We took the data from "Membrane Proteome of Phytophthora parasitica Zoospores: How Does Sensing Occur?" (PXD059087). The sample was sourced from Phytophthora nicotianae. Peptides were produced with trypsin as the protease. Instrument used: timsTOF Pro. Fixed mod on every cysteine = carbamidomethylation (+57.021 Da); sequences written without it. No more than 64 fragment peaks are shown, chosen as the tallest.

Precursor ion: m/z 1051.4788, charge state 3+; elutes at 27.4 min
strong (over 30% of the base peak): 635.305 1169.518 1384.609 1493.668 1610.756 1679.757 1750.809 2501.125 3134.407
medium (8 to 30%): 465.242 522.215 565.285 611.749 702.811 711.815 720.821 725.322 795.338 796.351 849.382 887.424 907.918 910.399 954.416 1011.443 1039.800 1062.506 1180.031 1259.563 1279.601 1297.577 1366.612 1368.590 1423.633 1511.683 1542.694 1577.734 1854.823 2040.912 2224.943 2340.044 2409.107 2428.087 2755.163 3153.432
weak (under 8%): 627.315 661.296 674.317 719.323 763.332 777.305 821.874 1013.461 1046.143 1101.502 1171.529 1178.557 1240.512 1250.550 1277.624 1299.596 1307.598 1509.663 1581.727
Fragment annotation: b15-H2O (1493.668), b16 (1610.756), b18-H2O (1750.809), y11 (1169.518), y13 (1384.609), b6 (635.305), b17-H2O (1679.757), y25-NH3 (2501.125), y7 (796.351), y6 (725.322), b15 (1511.683), y15 (1542.694), b25 (2428.087), b21 (2040.912), y9 (1011.443), b24-NH3 (2340.044), b7 (795.338), y8 (910.399), y25²⁺ (1259.563), y12 (1297.577), b5 (522.215), y5 (565.285), y13-H2O (1366.612), y15-NH3²⁺ (763.332), y14-H2O²⁺ (719.323), b12 (1240.512), y26-NH3²⁺ (1307.598), y25-H2O²⁺ (1250.550)
Ranking: {"TYADALCGTGETVTAVSASQGTTNACTTDTK": "very strong, 99%"}
Elemental formula: C126H206N36O54S2; Monoisotopic mass: 3151.3922 Da; Precursor mass error: +7.1 ppm; Share of listed intensity explained: 64%; Cleavages seen: 15 of 30; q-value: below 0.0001; Precursor neutral mass: 3151.415 Da